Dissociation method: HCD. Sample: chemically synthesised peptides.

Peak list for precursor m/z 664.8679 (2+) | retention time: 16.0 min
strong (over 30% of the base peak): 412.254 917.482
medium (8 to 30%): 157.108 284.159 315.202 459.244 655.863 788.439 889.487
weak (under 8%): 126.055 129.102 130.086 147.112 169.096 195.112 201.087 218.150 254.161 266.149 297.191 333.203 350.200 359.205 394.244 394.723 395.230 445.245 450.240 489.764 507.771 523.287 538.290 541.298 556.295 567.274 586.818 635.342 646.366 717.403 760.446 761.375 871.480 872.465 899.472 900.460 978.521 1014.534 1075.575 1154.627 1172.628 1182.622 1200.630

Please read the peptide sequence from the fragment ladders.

The precursor is at m/z 664.8679, its charge is 2+, and its neutral mass is 1327.721 Da.

y ions read from the C-terminal end; the starting point is water plus a proton (19.018):
y1 147.112: +128.094 = K
y2 218.150: +71.038 = A
y3 315.202: +97.052 = P
y4 412.254: +97.052 = P
y5 541.298: +129.044 = E
y(n) 978.521: +437.223 = a stretch that the mass alone does not identify
y(n) 1075.575: +97.054 = P
y(n) 1172.628: +97.053 = P
Final y -> MH+: 156.10 = R

b-ion ladder, read starting at the N-terminus, from a single proton (1.007):
b2 254.161: +253.154 = possibly P + R (order not shown)
b(n) 646.366: +392.205 = a stretch that the mass alone does not identify
b(n) 717.403: +71.037 = A
b(n) 788.439: +71.036 = A
b(n) 917.482: +129.043 = E
b(n) 1014.534: +97.052 = P
b(n) 1182.622: +168.088 = possibly A + P (order not shown)
MH+ minus water minus the last b ion: 128.10 = K

Joining the ladders at b 646.366 and y 978.521: 295.15 = a stretch that the mass alone does not identify

Reading, N- to C-terminus: RPP<295.15>AAEPPAK (unresolved stretches are given as masses).

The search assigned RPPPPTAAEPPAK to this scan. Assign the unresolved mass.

295.15 = PPT (calculated 295.153)
The whole peptide comes to 1327.725 Da, against 1327.721 measured.

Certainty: high, 99%
Interpreted peaks:
129.102  y1-H2O
130.086  y1-NH3
147.112  y1
169.096  int(PA)
195.112  int(PP)
201.087  int(AE)
218.150  y2
254.161  b2
266.149  int(PPA)
297.191  y3-H2O
315.202  y3
333.203  b3-H2O
350.200  b7-H2O^2+
359.205  b7^2+
394.244  y4-H2O
394.723  b8^2+
395.230  y4-NH3
412.254  y4
450.240  b9-H2O^2+
459.244  b9^2+
489.764  y10^2+
507.771  b10^2+
523.287  y5-H2O
538.290  y11^2+
541.298  y5
556.295  b11^2+
567.274  int(PPTAAE)
586.818  y12^2+
646.366  b6
655.863  prec-H2O^2+
717.403  b7
760.446  a8
788.439  b8
889.487  a9
899.472  b9-H2O
900.460  b9-NH3
917.482  b9
978.521  y10
1014.534  b10
1075.575  y11
1154.627  y12-H2O
1172.628  y12
1182.622  b12